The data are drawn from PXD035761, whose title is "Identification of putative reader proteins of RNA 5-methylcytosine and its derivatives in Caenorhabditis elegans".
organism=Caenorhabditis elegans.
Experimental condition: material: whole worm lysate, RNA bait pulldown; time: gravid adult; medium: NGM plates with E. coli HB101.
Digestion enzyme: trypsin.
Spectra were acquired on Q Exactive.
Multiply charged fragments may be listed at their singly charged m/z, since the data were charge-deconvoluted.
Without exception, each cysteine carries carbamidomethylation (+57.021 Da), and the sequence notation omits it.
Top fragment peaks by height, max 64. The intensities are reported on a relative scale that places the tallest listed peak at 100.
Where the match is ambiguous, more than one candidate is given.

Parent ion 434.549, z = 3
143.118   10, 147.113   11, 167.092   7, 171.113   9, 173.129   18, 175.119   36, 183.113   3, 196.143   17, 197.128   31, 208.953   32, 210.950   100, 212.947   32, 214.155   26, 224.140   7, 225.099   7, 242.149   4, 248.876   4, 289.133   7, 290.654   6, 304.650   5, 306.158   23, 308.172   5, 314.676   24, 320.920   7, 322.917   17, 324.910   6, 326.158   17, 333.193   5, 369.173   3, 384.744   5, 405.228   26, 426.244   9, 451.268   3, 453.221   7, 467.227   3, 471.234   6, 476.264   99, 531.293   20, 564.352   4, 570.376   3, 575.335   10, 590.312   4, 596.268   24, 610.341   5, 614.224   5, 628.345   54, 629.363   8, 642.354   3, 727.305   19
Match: LSHEEMVAVMR
Probability: 0.99
Modified residues: none; Theoretical neutral mass: 1300.6268 Da; Bonds covered: 7 of 10; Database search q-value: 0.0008; From protein: Calcium uptake protein 1 homolog, mitochondrial (micu-1, Q95PZ2); Residues: 486-496; Taxon: Caenorhabditis elegans
Labelled peaks: a2 (173.129), y1 (175.119), b2-H2O (183.113), y2-NH3 (289.133), y2 (306.158), y3 (405.228), b4 (467.227), y4 (476.264), y5 (575.335), b5 (596.268), b6 (727.305)